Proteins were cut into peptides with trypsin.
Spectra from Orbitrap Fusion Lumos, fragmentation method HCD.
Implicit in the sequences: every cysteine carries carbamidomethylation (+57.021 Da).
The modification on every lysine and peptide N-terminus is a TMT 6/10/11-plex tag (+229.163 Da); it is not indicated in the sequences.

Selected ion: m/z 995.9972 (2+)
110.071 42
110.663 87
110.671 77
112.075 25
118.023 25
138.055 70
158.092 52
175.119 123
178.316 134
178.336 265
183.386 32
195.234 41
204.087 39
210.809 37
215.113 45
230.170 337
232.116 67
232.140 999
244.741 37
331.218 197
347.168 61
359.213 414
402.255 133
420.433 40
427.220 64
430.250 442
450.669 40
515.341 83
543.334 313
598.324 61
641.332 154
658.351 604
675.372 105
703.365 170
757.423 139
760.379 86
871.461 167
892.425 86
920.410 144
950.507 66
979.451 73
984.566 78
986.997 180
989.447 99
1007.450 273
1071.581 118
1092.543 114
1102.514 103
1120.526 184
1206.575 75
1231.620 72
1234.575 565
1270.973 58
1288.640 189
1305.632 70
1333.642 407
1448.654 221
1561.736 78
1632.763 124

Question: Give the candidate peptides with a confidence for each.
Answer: {"EALCGCSINVPTLDGR": "98%"}

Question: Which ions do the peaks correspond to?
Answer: 175.12 y1, 232.14 y2, 347.17 y3, 658.35 y6, 757.42 y7, 871.46 y8, 1071.58 y10, 1231.62 y11, 1288.64 y12, 1448.65 y13, 1561.74 y14, 359.21 b1, 430.25 b2, 543.33 b3, 703.37 b4, 760.38 b5, 920.41 b6, 1007.45 b7, 1120.53 b8, 1234.58 b9, 1333.64 b10, 158.09 y1-NH3, 215.11 y2-NH3, 641.33 y6-NH3, 989.45 b7-H2O, 1102.51 b8-H2O, 331.22 a1, 402.26 a2, 515.34 a3, 675.37 a4, 892.43 a6, 979.45 a7, 1092.54 a8, 1206.58 a9, 987.00 precursor-H2O(2+), 427.22 internal-PTLD, 230.17 whole tag

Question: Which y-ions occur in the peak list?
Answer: y1, y2, y3, y6, y7, y8, y10, y11, y12, y13 and y14.

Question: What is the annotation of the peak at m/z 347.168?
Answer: What appears at m/z 347.168 is y3, namely the last 3 residues (DGR), charge 1+.

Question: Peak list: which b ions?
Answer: b1, b2, b3, b4, b5, b6, b7, b8, b9 and b10.